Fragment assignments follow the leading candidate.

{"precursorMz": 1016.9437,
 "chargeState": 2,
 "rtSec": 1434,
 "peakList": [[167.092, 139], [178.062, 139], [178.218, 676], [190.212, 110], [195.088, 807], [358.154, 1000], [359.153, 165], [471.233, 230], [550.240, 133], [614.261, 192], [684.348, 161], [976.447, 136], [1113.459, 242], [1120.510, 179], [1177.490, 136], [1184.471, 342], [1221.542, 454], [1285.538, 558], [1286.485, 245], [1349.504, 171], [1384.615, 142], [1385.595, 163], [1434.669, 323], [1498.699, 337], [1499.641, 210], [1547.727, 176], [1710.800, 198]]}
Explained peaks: {"614.261": "y4", "195.088": "b2 +GH", "358.154": "b3 +Y", "471.233": "b4 +L", "684.348": "b6 +NV", "1113.459": "y9-CH4SO", "1285.538": "y11-CH4SO", "1384.615": "y12-CH4SO", "167.092": "a2"}
Ranking: {"GHYLNVTAATM(+15.99)EDM(+15.99)YER": 0.90}
Chemical formula: C85H129N23O31S2
Monoisotopic mass: 2031.8666 Da
Precursor mass error: +3.1 ppm

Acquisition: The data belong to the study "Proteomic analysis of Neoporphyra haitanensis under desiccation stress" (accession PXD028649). The sample was taken from Pyropia haitanensis. Digested with trypsin. Instrument = Orbitrap Fusion Lumos; fragmentation = HCD.